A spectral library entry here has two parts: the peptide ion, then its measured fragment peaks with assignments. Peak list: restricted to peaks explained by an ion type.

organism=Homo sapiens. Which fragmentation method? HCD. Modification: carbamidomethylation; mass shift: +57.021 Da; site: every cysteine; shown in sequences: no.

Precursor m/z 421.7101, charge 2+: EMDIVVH
110.07|19.4 <immonium H>
156.08|100.0 <y1>
185.17|1.2 <int IV-CO>
201.13|21.1 <int DI-CO>
213.16|1.8 <int IV>
229.12|14.4 <int DI>
233.10|13.0 <a2>
237.14|5.4 <y2-H2O>
243.08|12.9 <b2-H2O>
247.08|1.9 <int MD>
255.15|37.7 <y2>
328.19|18.1 <int DIV>
336.21|1.4 <y3-H2O>
354.22|31.8 <y3>
358.11|10.1 <b3-H2O>
360.16|1.9 <int MDI>
427.26|2.1 <int DIVV>
459.23|1.1 <int MDIV>
467.30|9.0 <y4>
471.20|1.1 <b4-H2O>
564.32|1.9 <y5-H2O>
582.33|20.2 <y5>
713.37|1.1 <y6>
Conf.: very strong

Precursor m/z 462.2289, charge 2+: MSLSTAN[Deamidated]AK
129.10|31.2 <y1-H2O>
130.09|10.8 <y1-NH3>
147.11|16.1 <y1>
155.08|1.9 <int TA-H2O>
171.08|4.5 <int ST-H2O>
173.09|2.4 <int TA>
189.09|2.7 <int ST>
191.08|76.1 <a2>
200.14|13.8 <y2-H2O>
201.07|20.4 <b2-H2O>
201.12|17.6 <y2-NH3>
218.15|84.6 <y2>
219.08|45.3 <b2>
258.11|2.4 <int AN[Deamidated]A>
270.11|2.8 <int TAN[Deamidated]-H2O>
270.14|2.5 <int SLS-H2O>
288.12|8.2 <int TAN[Deamidated]>
288.15|3.1 <int SLS>
314.15|36.1 <b3-H2O>
333.18|23.0 <y3>
375.15|12.0 <int STAN[Deamidated]>
404.21|17.0 <y4>
487.25|4.4 <y5-H2O>
488.23|4.4 <y5-NH3>
505.26|30.6 <y5>
574.28|9.0 <y6-H2O>
592.29|100.0 <y6>
687.37|3.6 <y7-H2O>
705.38|74.0 <y7>
774.40|9.1 <y8-H2O>
792.41|75.8 <y8>
Conf.: very strong

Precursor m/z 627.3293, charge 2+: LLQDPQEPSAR
175.12|2.9 <y1>
199.18|34.7 <a2>
216.10|1.9 <int QD-CO>
226.12|8.2 <int PQ>
227.18|11.9 <b2>
242.15|1.6 <int LQ>
244.09|19.1 <int QD>
355.16|9.7 <int PQE>
355.23|3.6 <b3>
357.18|4.2 <int LQD>
384.19|2.5 <y7-NH3^2+>
392.70|13.4 <y7^2+>
413.21|3.7 <y4-NH3>
430.24|53.4 <y4>
505.24|8.3 <y9-H2O^2+>
541.28|2.9 <y5-H2O>
559.28|3.8 <y5>
687.34|2.9 <y6>
784.40|100.0 <y7>
899.42|16.8 <y8>
1010.46|3.8 <y9-NH3>
1027.48|10.3 <y9>
Conf.: very strong